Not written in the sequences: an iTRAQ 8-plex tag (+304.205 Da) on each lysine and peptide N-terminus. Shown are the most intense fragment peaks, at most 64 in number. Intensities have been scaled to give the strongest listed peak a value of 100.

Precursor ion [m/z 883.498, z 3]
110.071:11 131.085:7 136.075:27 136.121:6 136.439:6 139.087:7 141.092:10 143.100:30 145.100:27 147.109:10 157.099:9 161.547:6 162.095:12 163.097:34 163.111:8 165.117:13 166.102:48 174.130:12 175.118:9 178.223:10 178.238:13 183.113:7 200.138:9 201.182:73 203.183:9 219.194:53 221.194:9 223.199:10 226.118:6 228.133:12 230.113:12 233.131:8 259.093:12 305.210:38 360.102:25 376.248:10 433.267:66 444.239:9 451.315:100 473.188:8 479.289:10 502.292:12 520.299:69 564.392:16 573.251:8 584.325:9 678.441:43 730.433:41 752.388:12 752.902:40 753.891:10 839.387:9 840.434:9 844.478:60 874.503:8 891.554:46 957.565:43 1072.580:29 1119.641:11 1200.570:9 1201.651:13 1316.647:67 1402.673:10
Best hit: QSPINIDEDLTQVNVNLK [almost certain]
Theoretical neutral mass: 2647.4642 Da; Matched intensity: 52%; Protein: Receptor-type tyrosine-protein phosphatase zeta (PTPRZ1, F1MGK5); Position in protein: 61-78; Observed mass: 2647.472 Da; Order not fixed by the main ion series: P3-I4, L10-V13, N14-V15
Peak assignments:
200.138	int. IN-CO
228.133	int. IN
230.113	int. TQ
305.210	intact tag
360.102	int. DED
433.267	b(1)
451.315	y(1)
473.188	int. IDED
502.292	b(2)-H2O
520.299	b(2)
564.392	y(2)
678.441	y(3)
730.433	b(4)
844.478	b(5)
891.554	y(5)
957.565	b(6)
1072.580	b(7)
1201.651	b(8)
1316.647	b(9)

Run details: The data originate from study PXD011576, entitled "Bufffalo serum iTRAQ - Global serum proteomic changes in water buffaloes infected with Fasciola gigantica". Source species: Bos taurus. Sample details: material: serum; extract: abundant protein depletion (ProteoMiner), tryptic peptides. The digestion used trypsin. Acquired on LTQ Orbitrap with HCD.